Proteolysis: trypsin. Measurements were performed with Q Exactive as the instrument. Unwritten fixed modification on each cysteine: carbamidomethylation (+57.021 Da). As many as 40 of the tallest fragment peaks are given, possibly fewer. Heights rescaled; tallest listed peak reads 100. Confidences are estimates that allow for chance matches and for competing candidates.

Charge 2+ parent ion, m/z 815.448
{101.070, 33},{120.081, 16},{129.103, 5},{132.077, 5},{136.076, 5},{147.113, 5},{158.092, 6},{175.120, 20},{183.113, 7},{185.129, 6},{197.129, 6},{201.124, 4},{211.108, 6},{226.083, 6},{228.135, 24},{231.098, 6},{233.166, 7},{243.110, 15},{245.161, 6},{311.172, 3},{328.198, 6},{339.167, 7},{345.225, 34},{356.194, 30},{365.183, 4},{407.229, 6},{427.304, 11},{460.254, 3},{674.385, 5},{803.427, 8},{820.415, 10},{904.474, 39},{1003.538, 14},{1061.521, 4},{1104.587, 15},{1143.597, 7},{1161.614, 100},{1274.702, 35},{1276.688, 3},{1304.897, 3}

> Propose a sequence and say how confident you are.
{"LNQIGTVTETIDAVR": "near certain"}

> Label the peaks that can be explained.
101.07 imm. Q, 158.09 y1-NH3, 175.12 y1, 183.11 int(TV-H2O), 201.12 int(TV), 211.11 b2-NH3, 228.14 b2, 231.10 int(TE), 243.11 int(NQ), 328.20 a3, 339.17 b3-NH3, 345.23 y3, 356.19 b3, 460.25 y4, 674.39 y6, 803.43 y7, 904.47 y8, 1003.54 y9, 1104.59 y10, 1143.60 y11-H2O, 1161.61 y11, 1274.70 y12

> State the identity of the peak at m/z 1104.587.
It is y10 at m/z 1104.587: the last 10 residues (TVTETIDAVR), charge 1+.

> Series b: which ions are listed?
b2 and b3.

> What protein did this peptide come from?
Enolase (eno, A0AA87NK67, Treponema medium), residues 342 to 356; it is shared, with other genes numbering 1.

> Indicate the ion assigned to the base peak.
m/z 1161.614, ion y11, the last 11 residues (GTVTETIDAVR), charge 1+.